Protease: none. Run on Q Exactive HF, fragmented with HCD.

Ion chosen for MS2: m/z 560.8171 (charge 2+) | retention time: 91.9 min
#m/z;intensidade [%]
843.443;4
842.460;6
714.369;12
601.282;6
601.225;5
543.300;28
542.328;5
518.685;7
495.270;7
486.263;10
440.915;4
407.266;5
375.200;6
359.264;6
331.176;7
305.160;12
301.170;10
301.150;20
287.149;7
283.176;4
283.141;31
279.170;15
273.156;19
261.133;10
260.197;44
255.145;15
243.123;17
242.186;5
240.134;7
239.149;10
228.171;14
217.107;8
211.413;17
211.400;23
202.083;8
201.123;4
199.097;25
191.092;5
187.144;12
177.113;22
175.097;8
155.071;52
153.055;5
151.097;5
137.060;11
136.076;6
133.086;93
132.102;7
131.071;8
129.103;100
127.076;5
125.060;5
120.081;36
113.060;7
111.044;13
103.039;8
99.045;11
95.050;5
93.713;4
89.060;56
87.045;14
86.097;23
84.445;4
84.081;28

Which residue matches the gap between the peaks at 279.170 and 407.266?
A residue mass of 128.095, that of lysine (K), matches the observed gap of 128.096.

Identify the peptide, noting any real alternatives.
1) KEEDVLKFL | high

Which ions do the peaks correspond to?
- F immonium, 120.081
- K-17 immonium, 84.081
- L/I immonium, 86.097
- b5^2, 301.150
- y2, 279.170
- b6, 714.369
- b8-18^2, 486.263
- y1, 132.102
- b2-18, 240.134
- b8^2, 495.270
- b7, 842.460
- b5, 601.282
- y3, 407.266

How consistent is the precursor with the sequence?
With a calculated m/z of 560.8161, the error comes to +1.8 ppm.

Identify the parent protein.
Small ribosomal subunit protein uS2B (RPSA2, A0A8I5KQE6), residues 11 to 19 (shared; other genes: 1).

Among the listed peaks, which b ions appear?
b5, b6, b7 and b8.

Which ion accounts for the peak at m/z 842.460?
m/z 842.460 is b7: the first 7 residues (KEEDVLK), charge 1+.